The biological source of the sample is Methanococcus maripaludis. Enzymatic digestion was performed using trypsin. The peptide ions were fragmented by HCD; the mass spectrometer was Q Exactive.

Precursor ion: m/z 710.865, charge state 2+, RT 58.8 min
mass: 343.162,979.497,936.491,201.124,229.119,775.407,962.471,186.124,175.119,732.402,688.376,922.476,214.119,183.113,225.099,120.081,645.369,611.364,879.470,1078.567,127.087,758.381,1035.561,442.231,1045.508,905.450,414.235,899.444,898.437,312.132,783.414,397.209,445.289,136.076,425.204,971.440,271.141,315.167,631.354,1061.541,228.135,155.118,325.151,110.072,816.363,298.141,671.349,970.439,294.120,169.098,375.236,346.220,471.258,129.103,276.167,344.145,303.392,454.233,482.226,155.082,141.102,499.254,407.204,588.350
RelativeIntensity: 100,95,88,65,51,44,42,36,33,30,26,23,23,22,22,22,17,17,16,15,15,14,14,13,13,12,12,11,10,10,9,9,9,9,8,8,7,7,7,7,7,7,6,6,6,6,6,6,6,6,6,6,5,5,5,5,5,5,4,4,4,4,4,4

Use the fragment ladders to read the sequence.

The uncharged mass of the precursor at m/z 710.865 (2+) is 1419.715 Da.

y series from the C-terminal end, starting value H2O + H+ (19.018):
y1 175.119: +156.101 = R
y2 346.220: +171.101 = K(+43.01)
y3 445.289: +99.069 = V
y 631.354: +186.065 = a gap (could be W, or A + D, or E + G, in either order)
y 688.376: +57.022 = G
y 775.407: +87.031 = S
y 922.476: +147.069 = F
y 979.497: +57.021 = G
y 1078.567: +99.070 = V
End of the y ladder to MH+: 342.16 = a stretch of undetermined residues

b ions, from the N-terminus, starting at a proton (1.007):
b2 229.119: +228.112 = a gap (could be D + L/I, or E + V, or M + P, in either order)
b3 343.162: +114.043 = N
b4 442.231: +99.069 = V
b5 499.254: +57.023 = G

What the steps support is <228.112>NVGFSG<186.065>VK[Carbamyl]R; they leave the rest open.

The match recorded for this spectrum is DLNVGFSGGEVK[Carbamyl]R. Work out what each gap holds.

DL accounts for the 228.112 gap (calc. 228.111).
GE accounts for the 186.065 gap (calc. 186.064).
Whole peptide: calculated 1419.711 Da, measured 1419.715.

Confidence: 0.90
Marked peaks:
- y1, 175.119
- y2, 346.220
- y3, 445.289
- y5, 631.354
- y6, 688.376
- y7, 775.407
- y8, 922.476
- y9, 979.497
- y10, 1078.567
- b2, 229.119
- b3, 343.162
- b4, 442.231
- b5, 499.254
- y6-NH3, 671.349
- y7-NH3, 758.381
- y8-NH3, 905.450
- y9-NH3, 962.471
- y10-NH3, 1061.541
- b3-H2O, 325.151
- b4-NH3, 425.204
- b5-NH3, 482.226
- a2, 201.124
- a3, 315.167
- a4, 414.235
- a5, 471.258
- internal NV-CO, 186.124
- internal NV, 214.119
- internal LN, 228.135
- internal NVG, 271.141
- Imm-F, 120.081